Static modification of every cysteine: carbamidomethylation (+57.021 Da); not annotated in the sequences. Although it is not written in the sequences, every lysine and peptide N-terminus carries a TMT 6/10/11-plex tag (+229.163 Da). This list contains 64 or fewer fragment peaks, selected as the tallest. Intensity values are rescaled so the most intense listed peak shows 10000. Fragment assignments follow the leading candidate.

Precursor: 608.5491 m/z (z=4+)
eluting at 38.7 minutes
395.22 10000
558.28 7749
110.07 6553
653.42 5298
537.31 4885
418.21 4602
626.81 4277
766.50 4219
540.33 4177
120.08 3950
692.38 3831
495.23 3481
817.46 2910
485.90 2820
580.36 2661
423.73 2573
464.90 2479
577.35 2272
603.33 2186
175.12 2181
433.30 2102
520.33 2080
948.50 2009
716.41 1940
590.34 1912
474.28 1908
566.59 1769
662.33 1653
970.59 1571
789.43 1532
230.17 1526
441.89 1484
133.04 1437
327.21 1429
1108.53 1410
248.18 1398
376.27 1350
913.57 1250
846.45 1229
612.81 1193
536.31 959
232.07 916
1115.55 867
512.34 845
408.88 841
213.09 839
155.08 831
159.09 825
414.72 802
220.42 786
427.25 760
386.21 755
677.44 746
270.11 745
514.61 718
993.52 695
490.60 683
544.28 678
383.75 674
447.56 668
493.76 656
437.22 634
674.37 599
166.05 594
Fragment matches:
175.12 → y(1)+
474.28 → y(3)+
603.33 → y(4)+
716.41 → y(5)+
817.46 → y(6)+
948.50 → y(7)+
1108.53 → y(8)+
437.22 → b(5)++
493.76 → b(6)++
1115.55 → b(7)+
558.28 → b(7)++
626.81 → b(8)++
418.21 → b(8)+++
662.33 → b(9)++
441.89 → b(9)+++
495.23 → b(10)+++
110.07 → Imm-H
133.04 → Imm-C(cam)
159.09 → Imm-W
230.17 → tag ion
Best hit: NRDEEIEHACMTLEWLR [confident]
PTMs: only the fixed ones
Chemical formula: C100[13C]4H164N29[15N]O33S2
Explained intensity: 38%
Cleavages seen: 11 of 16
From protein: Ferritin (DQK91_03035, A0A6P1ZJD0)
Protein's organism: Oceanidesulfovibrio marinus
Measured neutral mass: 2430.167 Da
Order not fixed by the main ion series: N1-E5, W15-L16

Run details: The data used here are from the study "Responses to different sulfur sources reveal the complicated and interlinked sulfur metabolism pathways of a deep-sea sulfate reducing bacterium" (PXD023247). The origin of the sample is Oceanidesulfovibrio marinus. Experimental condition: run type: fraction series; strain: CS1; material: cells. Proteins were cut into peptides with trypsin. Peptides were fragmented with HCD and the spectra were recorded on Q Exactive Plus.